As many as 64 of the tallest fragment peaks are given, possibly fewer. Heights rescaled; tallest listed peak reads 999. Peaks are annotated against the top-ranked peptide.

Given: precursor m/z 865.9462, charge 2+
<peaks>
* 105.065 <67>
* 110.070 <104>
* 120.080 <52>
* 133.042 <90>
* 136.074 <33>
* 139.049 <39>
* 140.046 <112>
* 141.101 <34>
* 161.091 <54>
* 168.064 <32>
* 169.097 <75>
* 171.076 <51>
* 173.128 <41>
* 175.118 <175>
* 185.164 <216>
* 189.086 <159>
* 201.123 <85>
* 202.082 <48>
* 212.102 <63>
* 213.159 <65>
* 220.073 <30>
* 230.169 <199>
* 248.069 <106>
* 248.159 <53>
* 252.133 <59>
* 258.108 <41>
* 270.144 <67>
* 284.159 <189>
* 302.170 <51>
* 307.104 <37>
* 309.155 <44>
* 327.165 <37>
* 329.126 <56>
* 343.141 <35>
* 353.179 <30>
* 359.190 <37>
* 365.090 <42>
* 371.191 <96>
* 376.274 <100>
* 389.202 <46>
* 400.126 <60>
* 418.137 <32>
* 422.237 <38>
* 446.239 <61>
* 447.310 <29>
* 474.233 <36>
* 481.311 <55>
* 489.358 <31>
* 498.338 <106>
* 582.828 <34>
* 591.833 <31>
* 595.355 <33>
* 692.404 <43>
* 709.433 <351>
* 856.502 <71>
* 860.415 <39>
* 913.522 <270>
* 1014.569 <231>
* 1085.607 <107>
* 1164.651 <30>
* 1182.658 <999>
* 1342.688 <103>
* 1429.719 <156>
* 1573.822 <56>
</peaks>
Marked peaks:
y11 1182.658
y6 709.433
y8 913.522
y9 1014.569
b3-H2O 284.159
y1 175.118
b2 189.086
y13 1429.719
y10 1085.607
y4 498.338
internal SC[Carbamidomethyl] 248.069
y12 1342.688
b4-H2O 371.191
Imm-C(cam) 133.042
internal SI 201.123
internal PA 169.097
y7 856.502
internal PAT 270.144
internal PN 212.102
internal PAT-H2O 252.133
internal C[Carbamidomethyl]PA 329.126
y4-NH3 481.311
a2 161.091
Imm-F 120.080
b3 302.170
b2-H2O 171.076
b4 389.202
internal PNP 309.155
y6-NH3 692.404
internal SI-CO 173.128
internal PNPL 422.237
internal PATG 327.165
internal PATGF 474.233
internal PA-CO 141.101
y11-H2O^2+ 582.828
y5-NH3 595.355
y11^2+ 591.833
y11-H2O 1164.651
internal SC[Carbamidomethyl]-CO 220.073
Peptide candidates:
- TSISC[Carbamidomethyl]PATGFPNPLIR	confident, 99%
Modified residues: carbamidomethylation on C5
Chemical formula: C76H123N21O23S
Calculated mass: 1729.8821 Da
Error: -2.5 ppm
Cleavages seen: 11 of 15
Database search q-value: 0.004
Taxon: Nematostella vectensis
Measured neutral mass: 1729.878 Da
Residues the ladder does not order: T1-S2, P11-N12, P13-I15

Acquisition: This one is from Nematostella vectensis. Sample conditions: material: decellularized mesoglea (extracellular matrix). Digestion was done with trypsin. The instrument used was Q Exactive.